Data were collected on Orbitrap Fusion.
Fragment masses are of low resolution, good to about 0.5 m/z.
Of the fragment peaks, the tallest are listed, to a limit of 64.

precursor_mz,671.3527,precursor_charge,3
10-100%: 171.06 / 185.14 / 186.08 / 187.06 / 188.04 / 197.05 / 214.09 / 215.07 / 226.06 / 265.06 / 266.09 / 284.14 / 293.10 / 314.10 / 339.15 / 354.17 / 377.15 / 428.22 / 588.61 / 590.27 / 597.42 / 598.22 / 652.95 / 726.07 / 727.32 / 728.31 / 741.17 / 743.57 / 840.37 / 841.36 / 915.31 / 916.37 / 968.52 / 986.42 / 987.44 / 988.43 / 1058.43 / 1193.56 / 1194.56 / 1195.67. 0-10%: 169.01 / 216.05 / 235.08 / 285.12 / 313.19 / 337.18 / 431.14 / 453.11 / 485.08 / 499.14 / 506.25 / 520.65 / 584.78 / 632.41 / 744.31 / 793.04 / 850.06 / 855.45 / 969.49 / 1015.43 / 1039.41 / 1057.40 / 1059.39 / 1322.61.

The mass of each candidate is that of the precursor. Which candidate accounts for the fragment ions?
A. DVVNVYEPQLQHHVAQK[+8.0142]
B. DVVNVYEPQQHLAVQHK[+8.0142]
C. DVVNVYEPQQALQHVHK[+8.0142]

Choice A (DVVNVYEPQLQHHVAQK[+8.0142]).

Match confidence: almost certain, 99%
Fragment ions: 354.17 (y3) | 453.11 (y4) | 590.27 (y5) | 727.32 (y6) | 855.45 (y7) | 968.52 (y8) | 485.08 (y8²⁺) | 1193.56 (y10) | 597.42 (y10²⁺) | 1322.61 (y11) | 743.57 (y12²⁺) | 793.04 (y13²⁺) | 850.06 (y14²⁺) | 215.07 (b2) | 314.10 (b3) | 520.65 (b13³⁺) | 265.06 (y2-H2O) | 337.18 (y3-NH3) | 652.95 (y11-H2O²⁺) | 197.05 (b2-H2O) | 187.06 (a2) | 499.14 (a5) | 428.22 (b4 or y7²⁺) | 728.31 (y6 13C) | 969.49 (y8 13C) | 1194.56 (y10 13C)